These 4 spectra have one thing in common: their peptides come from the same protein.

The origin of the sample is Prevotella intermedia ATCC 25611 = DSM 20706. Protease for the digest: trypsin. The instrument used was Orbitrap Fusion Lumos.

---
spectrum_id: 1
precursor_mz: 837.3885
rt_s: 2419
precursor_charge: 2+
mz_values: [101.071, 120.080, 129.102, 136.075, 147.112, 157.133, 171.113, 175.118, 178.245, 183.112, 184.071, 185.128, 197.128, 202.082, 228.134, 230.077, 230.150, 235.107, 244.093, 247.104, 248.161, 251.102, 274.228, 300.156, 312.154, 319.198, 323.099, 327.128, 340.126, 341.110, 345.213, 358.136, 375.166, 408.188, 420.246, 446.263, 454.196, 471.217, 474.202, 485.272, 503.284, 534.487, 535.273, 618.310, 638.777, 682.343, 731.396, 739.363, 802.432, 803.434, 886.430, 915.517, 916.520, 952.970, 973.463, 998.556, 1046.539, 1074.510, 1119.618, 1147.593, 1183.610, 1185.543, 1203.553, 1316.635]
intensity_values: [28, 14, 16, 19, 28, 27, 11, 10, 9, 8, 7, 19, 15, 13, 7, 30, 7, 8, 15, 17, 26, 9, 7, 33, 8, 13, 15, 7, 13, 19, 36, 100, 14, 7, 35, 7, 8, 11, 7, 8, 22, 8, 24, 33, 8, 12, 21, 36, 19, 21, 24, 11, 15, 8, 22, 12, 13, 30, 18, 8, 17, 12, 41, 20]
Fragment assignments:
147.112 y1
248.161 y2
319.198 y3
420.246 y4
535.273 y5
682.343 y6
739.363 y7
886.430 y8
973.463 y9
1074.510 y10
1203.553 y11
1316.635 y12
230.077 b2
358.136 b3
471.217 b4
129.102 y1-H2O
230.150 y2-H2O
1185.543 y11-H2O
340.126 b3-H2O
341.110 b3-NH3
454.196 b4-NH3
202.082 a2
235.107 int(SF)
244.093 int(DQ)
101.071 imm Q
120.080 imm F
Sequence: NDQIETSFGFDTATK [99%]
Likely interfering peptide: AIDYM[Oxidation]M[Oxidation]LALDGTPTK (2+), giving b2 185.128, b3 300.156, y3 345.213, y4 446.263, y5 503.284, y6 618.310, y7 731.396, y8 802.432, y9 915.517

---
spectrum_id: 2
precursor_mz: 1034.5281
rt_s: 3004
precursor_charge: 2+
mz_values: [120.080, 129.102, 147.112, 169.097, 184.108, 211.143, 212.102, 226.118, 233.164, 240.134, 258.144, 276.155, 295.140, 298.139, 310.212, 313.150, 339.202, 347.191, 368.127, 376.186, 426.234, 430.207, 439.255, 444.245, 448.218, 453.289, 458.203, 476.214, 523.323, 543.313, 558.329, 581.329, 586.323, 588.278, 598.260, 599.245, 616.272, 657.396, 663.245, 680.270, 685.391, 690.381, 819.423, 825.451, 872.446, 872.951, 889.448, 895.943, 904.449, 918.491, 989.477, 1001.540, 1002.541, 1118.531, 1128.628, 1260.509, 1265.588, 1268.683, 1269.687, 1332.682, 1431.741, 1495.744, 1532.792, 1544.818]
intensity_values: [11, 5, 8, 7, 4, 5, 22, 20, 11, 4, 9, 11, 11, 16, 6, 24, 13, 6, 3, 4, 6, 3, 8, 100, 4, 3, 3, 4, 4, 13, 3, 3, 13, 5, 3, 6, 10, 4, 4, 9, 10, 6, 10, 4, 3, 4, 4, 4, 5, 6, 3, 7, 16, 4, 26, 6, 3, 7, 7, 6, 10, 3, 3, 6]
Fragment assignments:
147.112 y1
276.155 y2
347.191 y3
444.245 y4
543.313 y5
690.381 y6
819.423 y7
918.491 y8
1128.628 y10
1332.682 y12
1495.744 y13
904.449 y16++
129.102 y1-H2O
258.144 y2-H2O
426.234 y4-H2O
1268.683 y12-CH4SO
1431.741 y13-CH4SO
1532.792 y14-CH4SO
872.446 y16-CH4SO++
895.943 y16-NH3++
233.164 a2
169.097 int(PA)
184.108 int(PN-CO)
211.143 int(PL)
212.102 int(PN)
295.140 int(PNT-H2O)
298.139 int(PAE)
310.212 int(PLV)
313.150 int(PNT)
368.127 int(YGM[Oxidation])
376.186 int(VEF)
439.255 int(PLVE)
476.214 int(PNTY)
586.323 int(PLVEF)
680.270 int(PNTYGM[Oxidation])
685.391 int(PLVEFV)
120.080 imm F
872.951 y16-CH4SO++ 13C
1269.687 y12-CH4SO 13C
Sequence: LFPNTYGM[Oxidation]PLVEFVPAEK [99%]

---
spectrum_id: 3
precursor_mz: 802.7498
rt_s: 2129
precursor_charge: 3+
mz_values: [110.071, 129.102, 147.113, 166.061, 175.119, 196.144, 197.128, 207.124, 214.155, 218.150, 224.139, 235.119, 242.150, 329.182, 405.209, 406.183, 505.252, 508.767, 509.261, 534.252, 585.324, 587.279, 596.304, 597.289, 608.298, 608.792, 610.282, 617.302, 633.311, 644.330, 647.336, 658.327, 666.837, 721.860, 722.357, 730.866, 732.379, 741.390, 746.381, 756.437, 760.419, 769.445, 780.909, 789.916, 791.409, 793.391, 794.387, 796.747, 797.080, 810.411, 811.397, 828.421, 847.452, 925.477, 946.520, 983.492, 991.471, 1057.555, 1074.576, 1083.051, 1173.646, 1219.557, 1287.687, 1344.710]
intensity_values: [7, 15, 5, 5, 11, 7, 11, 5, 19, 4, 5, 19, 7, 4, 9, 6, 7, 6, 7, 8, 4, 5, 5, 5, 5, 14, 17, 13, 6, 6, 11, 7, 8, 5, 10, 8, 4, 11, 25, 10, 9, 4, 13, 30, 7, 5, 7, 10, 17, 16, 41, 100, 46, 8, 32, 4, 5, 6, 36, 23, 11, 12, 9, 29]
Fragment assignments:
175.119 y1
405.209 y3
534.252 y4
647.336 y5
760.419 y6
847.452 y7
946.520 y8
1074.576 y9
1173.646 y10
1287.687 y11
1344.710 y12
741.390 y13++
789.916 y14++
1083.051 y19++
242.150 b2
329.182 b3
828.421 b7
925.477 b8
617.302 b11++
666.837 b12++
730.866 b13++
1057.555 y9-NH3
732.379 y13-H2O++
780.909 y14-H2O++
224.139 b2-H2O
810.411 b7-H2O
811.397 b7-NH3
608.298 b11-H2O++
608.792 b11-NH3++
658.327 b12-NH3++
721.860 b13-H2O++
722.357 b13-NH3++
214.155 a2
796.747 parent-H2O+++
797.080 parent-NH3+++
207.124 int(PH-CO)
235.119 int(PH)
406.183 int(PHGN)
505.252 int(PHGNV)
633.311 int(PHGNVQ)
110.071 imm H
Sequence: QLSLDRDPHGNVQVSLIETER [99%]

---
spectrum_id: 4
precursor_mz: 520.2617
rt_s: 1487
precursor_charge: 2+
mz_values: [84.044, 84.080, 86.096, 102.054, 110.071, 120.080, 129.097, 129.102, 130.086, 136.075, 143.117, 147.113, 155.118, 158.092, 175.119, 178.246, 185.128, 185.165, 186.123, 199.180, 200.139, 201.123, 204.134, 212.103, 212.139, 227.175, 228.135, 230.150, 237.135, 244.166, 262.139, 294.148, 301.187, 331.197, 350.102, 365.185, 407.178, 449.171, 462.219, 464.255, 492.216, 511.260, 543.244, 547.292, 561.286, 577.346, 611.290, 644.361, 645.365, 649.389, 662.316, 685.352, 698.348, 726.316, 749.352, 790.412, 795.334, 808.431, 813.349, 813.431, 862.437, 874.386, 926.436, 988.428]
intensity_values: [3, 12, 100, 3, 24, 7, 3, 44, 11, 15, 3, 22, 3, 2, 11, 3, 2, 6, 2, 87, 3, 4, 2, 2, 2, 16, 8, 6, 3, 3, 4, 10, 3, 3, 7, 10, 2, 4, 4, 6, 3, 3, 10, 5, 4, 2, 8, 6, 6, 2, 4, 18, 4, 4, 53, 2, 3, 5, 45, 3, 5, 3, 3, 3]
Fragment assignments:
147.113 y1
294.148 y2
365.185 y3
464.255 y4
611.290 y5
726.316 y6
813.349 y7
407.178 y7++
926.436 y8
227.175 b2
129.102 y1-H2O
130.086 y1-NH3
230.150 y2-CH4SO
301.187 y3-CH4SO
547.292 y5-CH4SO
662.316 y6-CH4SO
749.352 y7-CH4SO
795.334 y7-H2O
862.437 y8-CH4SO
199.180 a2
511.260 parent-H2O++
201.123 int(IS)
350.102 int(SDM[Oxidation])
449.171 int(SDM[Oxidation]V)
84.080 imm K-NH3
86.096 imm L/I
Sequence: LISDM[Oxidation]VAM[Oxidation]K [99%]
Likely interfering peptide: LNIHVAEDK (2+), giving b2 228.135, y2 262.139, y4 462.219, y5 561.286, b5 577.346, y6 698.348

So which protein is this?
Pyrophosphate--fructose 6-phosphate 1-phosphotransferase (pfp, A0A2M8TLD3).

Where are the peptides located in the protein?
LFPNTYGMPLVEFVPAEK (45-62), NDQIETSFGFDTATK (206-220), QLSLDRDPHGNVQVSLIETER (368-388), LISDMVAMK (389-397).

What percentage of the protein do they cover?
In residues: 63 of 552, or 11%.